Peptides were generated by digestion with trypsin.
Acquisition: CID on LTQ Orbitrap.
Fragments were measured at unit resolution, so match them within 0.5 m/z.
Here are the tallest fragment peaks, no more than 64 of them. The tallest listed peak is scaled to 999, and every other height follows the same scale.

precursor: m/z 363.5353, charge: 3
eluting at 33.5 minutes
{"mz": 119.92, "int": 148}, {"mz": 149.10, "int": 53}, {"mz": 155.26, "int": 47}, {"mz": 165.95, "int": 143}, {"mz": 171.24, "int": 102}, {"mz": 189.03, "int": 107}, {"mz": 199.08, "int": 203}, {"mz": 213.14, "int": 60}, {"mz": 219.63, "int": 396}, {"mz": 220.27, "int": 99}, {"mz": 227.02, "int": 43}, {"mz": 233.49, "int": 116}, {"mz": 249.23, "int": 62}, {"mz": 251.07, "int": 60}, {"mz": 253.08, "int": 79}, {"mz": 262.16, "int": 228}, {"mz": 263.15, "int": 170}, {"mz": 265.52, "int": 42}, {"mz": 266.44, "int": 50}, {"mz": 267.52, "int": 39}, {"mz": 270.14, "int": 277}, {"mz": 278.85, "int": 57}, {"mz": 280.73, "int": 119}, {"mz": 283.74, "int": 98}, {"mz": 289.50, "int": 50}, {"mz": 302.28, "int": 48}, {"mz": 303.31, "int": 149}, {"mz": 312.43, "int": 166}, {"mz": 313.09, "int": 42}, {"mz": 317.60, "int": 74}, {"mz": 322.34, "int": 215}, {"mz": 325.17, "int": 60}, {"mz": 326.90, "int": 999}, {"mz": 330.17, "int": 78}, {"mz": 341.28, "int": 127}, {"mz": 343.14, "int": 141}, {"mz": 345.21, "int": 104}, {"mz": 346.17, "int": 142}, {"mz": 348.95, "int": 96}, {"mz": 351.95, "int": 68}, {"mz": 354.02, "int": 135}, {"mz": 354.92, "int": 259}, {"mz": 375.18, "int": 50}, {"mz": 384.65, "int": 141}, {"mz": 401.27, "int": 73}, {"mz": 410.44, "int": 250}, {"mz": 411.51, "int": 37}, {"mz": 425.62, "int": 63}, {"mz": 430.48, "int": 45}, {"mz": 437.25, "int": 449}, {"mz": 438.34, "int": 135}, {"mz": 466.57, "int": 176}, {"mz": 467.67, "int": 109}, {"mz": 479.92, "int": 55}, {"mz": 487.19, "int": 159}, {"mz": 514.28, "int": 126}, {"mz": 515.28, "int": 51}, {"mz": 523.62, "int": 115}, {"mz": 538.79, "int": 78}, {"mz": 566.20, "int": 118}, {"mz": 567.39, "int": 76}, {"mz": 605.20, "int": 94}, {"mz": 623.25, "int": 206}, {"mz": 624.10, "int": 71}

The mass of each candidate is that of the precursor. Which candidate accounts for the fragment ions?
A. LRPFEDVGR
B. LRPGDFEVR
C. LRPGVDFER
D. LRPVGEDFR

It is D, LRPVGEDFR.

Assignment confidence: probable, 95%
Annotation: immonium F 119.92; b5^2 262.16; b2 270.14; y4^2 283.74; y5^2 312.43; y2 322.34; b6^2 326.90; y7^2 410.44; y3 437.25; y3 M+1 438.34; y4 566.20; y5 623.25; y5 M+1 624.10